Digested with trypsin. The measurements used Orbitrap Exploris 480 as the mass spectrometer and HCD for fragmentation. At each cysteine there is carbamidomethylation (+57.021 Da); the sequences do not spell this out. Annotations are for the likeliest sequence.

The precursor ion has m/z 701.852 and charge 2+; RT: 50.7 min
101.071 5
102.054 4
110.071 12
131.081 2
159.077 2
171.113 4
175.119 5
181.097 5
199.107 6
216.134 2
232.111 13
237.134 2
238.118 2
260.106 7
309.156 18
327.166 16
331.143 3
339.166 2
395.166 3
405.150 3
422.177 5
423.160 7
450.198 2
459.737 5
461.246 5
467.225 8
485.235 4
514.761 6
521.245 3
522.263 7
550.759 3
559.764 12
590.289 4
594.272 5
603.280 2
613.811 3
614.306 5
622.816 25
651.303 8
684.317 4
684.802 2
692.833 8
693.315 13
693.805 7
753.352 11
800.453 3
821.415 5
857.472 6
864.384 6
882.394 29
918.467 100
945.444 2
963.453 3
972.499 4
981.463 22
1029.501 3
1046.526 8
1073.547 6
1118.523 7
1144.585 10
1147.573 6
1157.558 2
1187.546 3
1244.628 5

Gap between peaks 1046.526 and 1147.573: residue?
Observed difference: 101.047. Matching residue: threonine (T). Residue mass: 101.048.

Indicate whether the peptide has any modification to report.
No modifications to list.

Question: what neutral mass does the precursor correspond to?
In daltons, 1401.689, from (m/z − 1.00728) × 2.

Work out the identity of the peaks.
175.119 y1 +R | 522.263 y4 +SPY | 651.303 y5 +E | 821.415 y7 +GI | 918.467 y8 +P | 459.737 y8²⁺ | 1046.526 y9 +Q | 1147.573 y10 +T | 1244.628 y11 +P | 622.816 y11²⁺ | 159.077 b2 +GT | 485.235 b5 +PTQ | 1029.501 y9-NH3 | 514.761 y9-H2O²⁺ | 613.811 y11-H2O²⁺ | 614.306 y11-NH3²⁺ | 238.118 b3-H2O | 339.166 b4-H2O | 467.225 b5-H2O | 131.081 a2 | 171.113 int. GI | 181.097 int. TP-H2O | 199.107 int. TP | 309.156 int. PTQ-H2O | 327.166 int. PTQ | 101.071 imm Q | 102.054 imm E

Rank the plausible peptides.
1. GTPTQPGIESPYR (confidence 99%)

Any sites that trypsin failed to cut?
Zero missed sites.

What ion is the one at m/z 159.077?
m/z 159.077: b2, the first 2 residues (GT), charge 1+.

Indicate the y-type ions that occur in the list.
y1, y4, y5, y7, y8, y9, y10 and y11.